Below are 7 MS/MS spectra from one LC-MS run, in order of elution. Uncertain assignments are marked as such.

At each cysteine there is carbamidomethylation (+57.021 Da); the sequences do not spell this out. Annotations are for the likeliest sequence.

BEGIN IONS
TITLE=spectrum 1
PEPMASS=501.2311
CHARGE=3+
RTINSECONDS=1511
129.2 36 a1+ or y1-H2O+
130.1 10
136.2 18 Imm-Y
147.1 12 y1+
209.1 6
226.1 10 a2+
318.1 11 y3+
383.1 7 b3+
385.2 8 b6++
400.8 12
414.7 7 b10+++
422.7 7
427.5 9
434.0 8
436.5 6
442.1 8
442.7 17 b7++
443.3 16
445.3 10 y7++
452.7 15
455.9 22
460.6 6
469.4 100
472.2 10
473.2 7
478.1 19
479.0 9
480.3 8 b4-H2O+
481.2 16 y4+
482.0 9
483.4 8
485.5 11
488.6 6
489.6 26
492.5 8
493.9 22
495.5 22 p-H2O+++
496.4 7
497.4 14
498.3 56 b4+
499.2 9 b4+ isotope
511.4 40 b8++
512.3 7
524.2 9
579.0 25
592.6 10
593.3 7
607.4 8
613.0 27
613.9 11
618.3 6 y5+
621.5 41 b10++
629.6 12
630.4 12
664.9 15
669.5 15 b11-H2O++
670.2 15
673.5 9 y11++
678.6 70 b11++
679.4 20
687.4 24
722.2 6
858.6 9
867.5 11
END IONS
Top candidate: RPEDDRDHYGNK
Estimated confidence: very high
Mods: none | Chemical formula: C61H92N22O23 | Backbone bonds with an ion: 10 of 11 | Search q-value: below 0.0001

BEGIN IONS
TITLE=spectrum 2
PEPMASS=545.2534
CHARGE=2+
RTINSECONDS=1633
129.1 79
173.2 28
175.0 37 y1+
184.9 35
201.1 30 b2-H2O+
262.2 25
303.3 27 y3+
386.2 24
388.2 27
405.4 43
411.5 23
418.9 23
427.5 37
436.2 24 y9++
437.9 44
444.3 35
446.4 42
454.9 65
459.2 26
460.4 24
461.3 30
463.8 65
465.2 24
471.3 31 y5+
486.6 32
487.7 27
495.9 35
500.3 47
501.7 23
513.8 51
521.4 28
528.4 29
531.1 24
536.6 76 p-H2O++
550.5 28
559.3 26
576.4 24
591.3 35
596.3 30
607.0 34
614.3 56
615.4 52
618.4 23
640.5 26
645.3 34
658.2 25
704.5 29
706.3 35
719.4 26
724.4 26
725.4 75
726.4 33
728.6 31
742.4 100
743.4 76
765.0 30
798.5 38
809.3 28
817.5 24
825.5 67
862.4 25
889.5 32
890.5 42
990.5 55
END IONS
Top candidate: M(+15.99)AGEVDAPGAR
Estimated confidence: moderate
Runners-up: KYNYGSSDR (very low)
The evidence is split between these peptides.

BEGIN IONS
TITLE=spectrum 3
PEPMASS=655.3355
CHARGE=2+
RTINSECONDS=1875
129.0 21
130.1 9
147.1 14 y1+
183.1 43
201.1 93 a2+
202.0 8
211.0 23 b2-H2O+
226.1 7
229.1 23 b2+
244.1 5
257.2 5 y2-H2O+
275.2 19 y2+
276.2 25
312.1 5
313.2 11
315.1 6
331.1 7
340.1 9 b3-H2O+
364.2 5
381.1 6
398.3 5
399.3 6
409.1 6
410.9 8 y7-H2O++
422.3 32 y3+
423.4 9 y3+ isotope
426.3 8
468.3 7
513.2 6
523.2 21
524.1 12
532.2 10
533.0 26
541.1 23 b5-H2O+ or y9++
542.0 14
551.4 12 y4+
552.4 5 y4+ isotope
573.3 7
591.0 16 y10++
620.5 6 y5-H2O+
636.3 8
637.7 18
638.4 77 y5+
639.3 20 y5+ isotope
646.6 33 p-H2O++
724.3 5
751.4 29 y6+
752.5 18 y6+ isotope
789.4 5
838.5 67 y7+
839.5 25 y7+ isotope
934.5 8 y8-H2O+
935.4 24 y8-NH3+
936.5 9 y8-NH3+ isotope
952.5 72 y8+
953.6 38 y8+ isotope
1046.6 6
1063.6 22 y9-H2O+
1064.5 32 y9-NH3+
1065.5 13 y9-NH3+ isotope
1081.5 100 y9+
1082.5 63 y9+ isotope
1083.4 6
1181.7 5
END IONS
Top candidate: EVENSISEFKK
Estimated confidence: very high
Mods: none | Chemical formula: C57H92N14O21 | Backbone bonds with an ion: 10 of 10 | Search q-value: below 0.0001

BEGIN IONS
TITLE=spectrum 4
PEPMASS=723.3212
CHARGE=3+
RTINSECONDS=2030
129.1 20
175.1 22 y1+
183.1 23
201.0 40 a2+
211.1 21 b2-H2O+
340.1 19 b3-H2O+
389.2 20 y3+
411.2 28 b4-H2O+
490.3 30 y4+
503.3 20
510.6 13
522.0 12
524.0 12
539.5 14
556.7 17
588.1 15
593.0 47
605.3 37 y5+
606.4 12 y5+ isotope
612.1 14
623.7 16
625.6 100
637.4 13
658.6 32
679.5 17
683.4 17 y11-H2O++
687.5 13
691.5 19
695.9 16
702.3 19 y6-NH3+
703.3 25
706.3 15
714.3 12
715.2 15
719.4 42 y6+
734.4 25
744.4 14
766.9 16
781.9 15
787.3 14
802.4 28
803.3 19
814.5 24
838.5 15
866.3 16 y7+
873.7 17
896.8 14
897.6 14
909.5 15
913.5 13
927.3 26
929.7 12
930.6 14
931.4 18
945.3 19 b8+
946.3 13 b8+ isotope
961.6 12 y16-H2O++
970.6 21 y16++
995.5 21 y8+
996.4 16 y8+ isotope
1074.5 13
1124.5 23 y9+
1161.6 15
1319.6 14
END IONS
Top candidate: EVEAIKDCVEEM(+15.99)NDTVDR
Estimated confidence: very high
Mods: oxidation on M12 | Chemical formula: C86H142N24O37S2 | Backbone bonds with an ion: 10 of 17 | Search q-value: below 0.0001

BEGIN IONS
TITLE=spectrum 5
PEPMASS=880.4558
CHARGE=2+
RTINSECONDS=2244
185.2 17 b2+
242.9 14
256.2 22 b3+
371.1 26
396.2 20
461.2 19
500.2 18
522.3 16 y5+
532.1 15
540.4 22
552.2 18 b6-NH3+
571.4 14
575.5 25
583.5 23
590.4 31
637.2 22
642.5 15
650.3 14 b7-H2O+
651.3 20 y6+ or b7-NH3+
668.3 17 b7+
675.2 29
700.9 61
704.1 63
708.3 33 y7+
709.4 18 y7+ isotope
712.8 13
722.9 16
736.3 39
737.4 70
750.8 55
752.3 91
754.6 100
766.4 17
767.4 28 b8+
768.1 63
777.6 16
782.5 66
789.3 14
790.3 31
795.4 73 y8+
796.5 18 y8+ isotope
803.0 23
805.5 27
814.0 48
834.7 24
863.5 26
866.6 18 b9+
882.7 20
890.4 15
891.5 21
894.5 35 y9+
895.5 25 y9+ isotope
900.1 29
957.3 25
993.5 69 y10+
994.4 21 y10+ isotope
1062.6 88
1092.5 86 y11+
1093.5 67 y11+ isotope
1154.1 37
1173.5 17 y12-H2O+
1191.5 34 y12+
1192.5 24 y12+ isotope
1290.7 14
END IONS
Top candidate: AIAANQVVVVSGETGCGK
Estimated confidence: very high
Mods: only the fixed ones | Chemical formula: C73H126N22O26S | Backbone bonds with an ion: 9 of 17 | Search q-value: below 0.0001

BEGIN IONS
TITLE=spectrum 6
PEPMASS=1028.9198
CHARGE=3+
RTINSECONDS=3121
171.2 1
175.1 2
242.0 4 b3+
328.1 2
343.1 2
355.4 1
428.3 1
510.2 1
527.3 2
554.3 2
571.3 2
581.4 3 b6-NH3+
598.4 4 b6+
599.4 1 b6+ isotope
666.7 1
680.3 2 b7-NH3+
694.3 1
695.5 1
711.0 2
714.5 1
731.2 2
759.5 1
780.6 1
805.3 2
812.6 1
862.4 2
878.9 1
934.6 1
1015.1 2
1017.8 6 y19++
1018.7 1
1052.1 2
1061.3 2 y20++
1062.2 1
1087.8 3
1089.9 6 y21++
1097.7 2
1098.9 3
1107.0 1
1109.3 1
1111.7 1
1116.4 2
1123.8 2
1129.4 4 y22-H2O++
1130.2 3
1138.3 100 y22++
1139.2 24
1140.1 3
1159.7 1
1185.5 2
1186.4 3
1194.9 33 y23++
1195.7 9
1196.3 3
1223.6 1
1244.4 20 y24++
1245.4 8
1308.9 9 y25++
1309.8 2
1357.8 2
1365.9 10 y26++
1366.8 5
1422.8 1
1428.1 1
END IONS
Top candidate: AVALNEVLPGSPTILVLGNEGTGLRPLVER
Estimated confidence: high
Mods: none | Chemical formula: C137H234N38O42 | Backbone bonds with an ion: 9 of 29 | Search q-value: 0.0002

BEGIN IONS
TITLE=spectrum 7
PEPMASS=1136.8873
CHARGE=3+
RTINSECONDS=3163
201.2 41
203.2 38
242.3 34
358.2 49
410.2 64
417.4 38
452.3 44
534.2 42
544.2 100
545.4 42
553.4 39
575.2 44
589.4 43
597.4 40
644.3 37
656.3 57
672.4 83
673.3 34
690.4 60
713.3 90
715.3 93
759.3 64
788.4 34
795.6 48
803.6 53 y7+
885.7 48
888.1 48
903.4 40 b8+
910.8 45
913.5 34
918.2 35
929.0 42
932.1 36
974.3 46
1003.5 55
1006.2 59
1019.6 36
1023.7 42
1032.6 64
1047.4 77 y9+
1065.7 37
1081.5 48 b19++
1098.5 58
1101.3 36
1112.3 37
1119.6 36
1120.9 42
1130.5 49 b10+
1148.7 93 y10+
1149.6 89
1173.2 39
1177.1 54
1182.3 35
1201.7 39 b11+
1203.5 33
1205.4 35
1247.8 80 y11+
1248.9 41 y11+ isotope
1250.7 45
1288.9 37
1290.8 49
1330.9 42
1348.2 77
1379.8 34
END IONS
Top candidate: ELVDDLAM(+15.99)QVAACPQVEYLVTEDVSEEIVK
Estimated confidence: high
Mods: oxidation on M8 | Chemical formula: C147H238N34O54S2 | Backbone bonds with an ion: 7 of 29 | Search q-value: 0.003

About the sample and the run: Organism(s): Arabidopsis thaliana. Sample conditions: treatment: CLE45 peptide; material: roots; dose: 20 nM; time: 3 h treatment; extract: anti-GFP immunoprecipitate, gel lane 15-250 kDa. Digestion was done with trypsin. The instrument was Orbitrap Fusion. Fragment tolerance: 0.5 m/z.